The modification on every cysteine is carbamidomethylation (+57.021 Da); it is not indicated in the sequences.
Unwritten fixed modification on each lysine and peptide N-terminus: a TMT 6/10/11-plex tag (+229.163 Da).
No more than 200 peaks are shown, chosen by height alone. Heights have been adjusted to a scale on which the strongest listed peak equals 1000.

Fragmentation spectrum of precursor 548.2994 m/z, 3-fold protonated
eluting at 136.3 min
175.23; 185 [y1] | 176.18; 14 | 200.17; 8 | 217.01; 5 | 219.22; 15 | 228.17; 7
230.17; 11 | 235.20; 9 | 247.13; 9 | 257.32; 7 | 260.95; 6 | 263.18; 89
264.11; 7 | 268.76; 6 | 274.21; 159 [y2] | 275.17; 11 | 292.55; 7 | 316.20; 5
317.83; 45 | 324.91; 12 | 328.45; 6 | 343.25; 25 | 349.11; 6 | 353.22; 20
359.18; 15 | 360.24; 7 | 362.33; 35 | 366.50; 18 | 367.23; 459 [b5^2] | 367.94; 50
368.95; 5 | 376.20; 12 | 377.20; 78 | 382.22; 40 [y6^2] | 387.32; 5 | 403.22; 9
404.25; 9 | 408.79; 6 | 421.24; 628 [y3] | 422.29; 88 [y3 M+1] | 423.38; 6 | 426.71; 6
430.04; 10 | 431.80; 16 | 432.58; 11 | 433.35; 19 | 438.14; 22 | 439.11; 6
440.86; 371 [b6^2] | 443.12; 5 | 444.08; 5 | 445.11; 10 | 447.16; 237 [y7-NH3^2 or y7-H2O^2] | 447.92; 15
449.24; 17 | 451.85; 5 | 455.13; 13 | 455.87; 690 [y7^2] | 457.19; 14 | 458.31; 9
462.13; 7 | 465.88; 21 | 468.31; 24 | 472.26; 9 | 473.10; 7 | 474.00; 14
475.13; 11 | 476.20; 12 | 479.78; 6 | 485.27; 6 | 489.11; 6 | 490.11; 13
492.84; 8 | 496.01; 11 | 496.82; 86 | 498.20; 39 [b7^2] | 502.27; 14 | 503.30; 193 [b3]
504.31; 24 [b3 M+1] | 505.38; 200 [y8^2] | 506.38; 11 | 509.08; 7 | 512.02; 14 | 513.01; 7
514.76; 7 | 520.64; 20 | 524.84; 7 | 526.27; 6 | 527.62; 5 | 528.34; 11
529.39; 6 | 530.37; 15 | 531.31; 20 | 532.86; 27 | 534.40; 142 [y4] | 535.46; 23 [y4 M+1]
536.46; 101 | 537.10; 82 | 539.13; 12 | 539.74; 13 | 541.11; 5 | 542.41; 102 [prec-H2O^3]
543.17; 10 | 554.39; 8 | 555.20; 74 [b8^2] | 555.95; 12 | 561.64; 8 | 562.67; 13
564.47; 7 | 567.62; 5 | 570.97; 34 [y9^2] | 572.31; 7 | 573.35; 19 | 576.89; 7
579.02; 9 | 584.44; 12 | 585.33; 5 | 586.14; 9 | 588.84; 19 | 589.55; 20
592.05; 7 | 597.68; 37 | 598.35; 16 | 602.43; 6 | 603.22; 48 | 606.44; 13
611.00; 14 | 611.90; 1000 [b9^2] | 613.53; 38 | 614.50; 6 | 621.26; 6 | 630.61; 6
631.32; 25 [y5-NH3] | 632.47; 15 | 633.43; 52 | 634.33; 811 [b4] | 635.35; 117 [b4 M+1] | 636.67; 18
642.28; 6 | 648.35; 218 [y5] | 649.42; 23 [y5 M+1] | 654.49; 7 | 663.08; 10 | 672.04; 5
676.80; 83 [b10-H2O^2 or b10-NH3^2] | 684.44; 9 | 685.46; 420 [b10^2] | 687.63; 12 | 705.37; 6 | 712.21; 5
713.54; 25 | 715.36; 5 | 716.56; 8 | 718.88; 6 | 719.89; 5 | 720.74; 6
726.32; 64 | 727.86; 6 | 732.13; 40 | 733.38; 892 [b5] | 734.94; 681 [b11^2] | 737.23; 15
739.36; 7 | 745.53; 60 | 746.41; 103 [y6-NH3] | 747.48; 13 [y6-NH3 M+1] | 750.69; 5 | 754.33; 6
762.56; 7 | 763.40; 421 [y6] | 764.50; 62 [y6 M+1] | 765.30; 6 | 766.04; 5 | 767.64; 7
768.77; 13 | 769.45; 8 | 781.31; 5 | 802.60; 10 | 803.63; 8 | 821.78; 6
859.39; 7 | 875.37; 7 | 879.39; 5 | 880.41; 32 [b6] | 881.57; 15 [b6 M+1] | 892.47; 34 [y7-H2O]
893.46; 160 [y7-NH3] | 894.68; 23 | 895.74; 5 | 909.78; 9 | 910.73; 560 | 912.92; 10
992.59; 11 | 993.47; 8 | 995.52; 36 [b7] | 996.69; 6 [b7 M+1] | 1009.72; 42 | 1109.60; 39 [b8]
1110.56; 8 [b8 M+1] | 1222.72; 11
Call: TTAMVFDNLFVR
Chance of being right: 0.99
Modifications: only the fixed ones | Formula: C72[13C]4H120N17[15N]O20S | Calculated monoisotopic mass: 1641.8752 Da | Residues the ladder does not order: T1-A3

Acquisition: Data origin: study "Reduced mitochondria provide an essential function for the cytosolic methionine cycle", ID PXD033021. Source species: Paratrimastix pyriformis. Sample details: material: cells; tmt channels: differential centrifugation subcellular fractions (LOPIT). Peptides were produced with trypsin as the protease. Fragmentation: CID; instrument: Orbitrap Fusion. Fragment tolerance: 0.5 m/z.